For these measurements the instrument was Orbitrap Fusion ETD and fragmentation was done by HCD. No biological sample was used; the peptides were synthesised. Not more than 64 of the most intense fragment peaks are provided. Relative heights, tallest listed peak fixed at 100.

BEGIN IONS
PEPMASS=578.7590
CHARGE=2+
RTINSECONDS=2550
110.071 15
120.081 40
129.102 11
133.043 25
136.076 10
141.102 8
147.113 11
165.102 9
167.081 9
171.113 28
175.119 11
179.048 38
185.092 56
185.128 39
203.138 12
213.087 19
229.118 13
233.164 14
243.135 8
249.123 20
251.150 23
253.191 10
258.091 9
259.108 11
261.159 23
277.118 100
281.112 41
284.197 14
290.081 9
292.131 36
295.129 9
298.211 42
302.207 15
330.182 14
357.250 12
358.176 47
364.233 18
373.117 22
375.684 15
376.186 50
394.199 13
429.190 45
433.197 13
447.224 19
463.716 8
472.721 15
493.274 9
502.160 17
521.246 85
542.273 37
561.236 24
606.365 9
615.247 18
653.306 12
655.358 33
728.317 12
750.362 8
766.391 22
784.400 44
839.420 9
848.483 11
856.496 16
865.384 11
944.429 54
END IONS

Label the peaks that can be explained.
* 179.048 = y1+
* 292.131 = y2+
* 429.190 = y3+
* 542.273 = y4+
* 655.358 = y5+
* 784.400 = y6+
* 944.429 = y7+
* 472.721 = y7++
* 521.246 = y8++
* 213.087 = b2+
* 373.117 = b3+
* 502.160 = b4+
* 615.247 = b5+
* 865.384 = b7+
* 433.197 = b7++
* 766.391 = y6-H2O+
* 463.716 = y7-H2O++
* 185.092 = a2+
* 243.135 = internal EL
* 251.150 = internal LH
* 258.091 = internal PC(+57.02)
* 290.081 = internal C(+57.02)E
* 364.233 = internal LLH
* 493.274 = internal ELLH
* 750.362 = internal PC(+57.02)ELLH
* 110.071 = imm H
* 133.043 = imm C(cam)

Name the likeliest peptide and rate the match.
DPC(+57.02)ELLHLC(+57.02)
Certainty: confident
Not ruled out: n/a

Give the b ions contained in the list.
b2, b3, b4, b5 and b7.